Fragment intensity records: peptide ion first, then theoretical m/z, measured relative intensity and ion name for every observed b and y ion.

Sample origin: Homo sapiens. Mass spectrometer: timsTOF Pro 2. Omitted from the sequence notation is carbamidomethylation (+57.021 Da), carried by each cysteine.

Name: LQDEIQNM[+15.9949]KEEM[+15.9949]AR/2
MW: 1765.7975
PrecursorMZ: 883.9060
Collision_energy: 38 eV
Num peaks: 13
357.177 62 b3
393.191 32 y3
486.219 32 b4
522.234 45 y4
599.304 15 b5
651.277 75 y5
727.362 68 b6
779.372 100 y6
1040.450 69 y8
1116.535 15 b9
1168.509 60 y9
1245.578 42 b10
1281.593 20 y10

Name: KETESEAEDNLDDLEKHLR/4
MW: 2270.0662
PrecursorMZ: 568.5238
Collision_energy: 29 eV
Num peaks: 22
359.193 16 b3
398.245 40 y6++
425.262 99 y3
455.759 27 y7++
488.235 42 b4
513.272 75 y8++
553.357 11 y4
567.233 9 b10++
569.814 49 y9++
575.267 54 b5
626.836 63 y10++
682.399 100 y5
684.349 50 y11++
704.310 35 b6
748.871 22 y12++
775.347 25 b7
784.389 39 y13++
795.484 36 y6
910.510 24 y7
1025.537 19 y8
1133.459 11 b10
1361.570 22 b12

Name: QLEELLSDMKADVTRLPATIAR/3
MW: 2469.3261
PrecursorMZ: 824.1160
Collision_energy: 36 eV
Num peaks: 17
371.193 18 b3
371.235 15 y7++
531.325 62 y5
549.343 66 y10++
613.319 15 b5
642.375 100 y12++
771.943 54 y14++
829.456 47 y15++
872.972 60 y16++
929.514 97 y17++
970.512 16 b17++
986.056 34 y18++
1050.578 47 y19++
1056.554 16 b19++
1115.099 65 y20++
1171.641 16 y21++
1542.878 37 y14

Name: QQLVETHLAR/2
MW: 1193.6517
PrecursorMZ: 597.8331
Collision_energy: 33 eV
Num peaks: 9
246.156 73 y2
257.124 29 b2
359.240 69 y3
496.299 60 y4
597.347 100 y5
726.389 56 y6
825.458 83 y7
938.542 72 y8
1066.600 57 y9

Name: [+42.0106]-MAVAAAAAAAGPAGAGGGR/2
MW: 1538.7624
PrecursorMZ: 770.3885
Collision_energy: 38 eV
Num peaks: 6
628.312 100 b7
699.349 39 b8
770.387 20 b9
770.390 16 y10
841.424 8 b10
898.445 34 b11